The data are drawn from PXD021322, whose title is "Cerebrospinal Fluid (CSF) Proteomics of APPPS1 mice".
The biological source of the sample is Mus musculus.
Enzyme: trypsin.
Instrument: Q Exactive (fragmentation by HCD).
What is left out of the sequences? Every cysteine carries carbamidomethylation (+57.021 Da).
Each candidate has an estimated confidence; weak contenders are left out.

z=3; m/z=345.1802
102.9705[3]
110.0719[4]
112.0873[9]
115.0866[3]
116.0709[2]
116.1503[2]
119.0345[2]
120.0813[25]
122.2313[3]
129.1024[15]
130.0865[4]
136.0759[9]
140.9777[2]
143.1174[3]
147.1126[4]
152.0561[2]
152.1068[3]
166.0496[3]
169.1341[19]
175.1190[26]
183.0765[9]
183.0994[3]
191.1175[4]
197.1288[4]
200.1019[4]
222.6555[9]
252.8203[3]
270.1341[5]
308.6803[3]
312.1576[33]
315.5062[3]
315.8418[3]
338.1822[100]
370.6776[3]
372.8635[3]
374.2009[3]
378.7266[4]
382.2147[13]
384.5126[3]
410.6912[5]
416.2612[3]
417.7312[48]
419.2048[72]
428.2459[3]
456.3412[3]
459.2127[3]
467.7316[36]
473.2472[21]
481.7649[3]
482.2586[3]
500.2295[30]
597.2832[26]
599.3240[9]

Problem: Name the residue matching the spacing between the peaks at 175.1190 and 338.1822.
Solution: Gap of 163.0632 observed, consistent with residue mass 163.0633 for tyrosine (Y).

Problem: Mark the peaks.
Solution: imm R-NH3 (112.09); imm Y (136.08); a2 (169.13); y1 (175.12); b2 (197.13); y7+++ (312.16); y2 (338.18); y5++ (370.68); y6-NH3++ (410.69); y6++ (419.20); y7++ (467.73); internal PRMD (500.23); internal PPRMD (597.28)

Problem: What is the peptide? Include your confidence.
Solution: VPPRMDYR 98%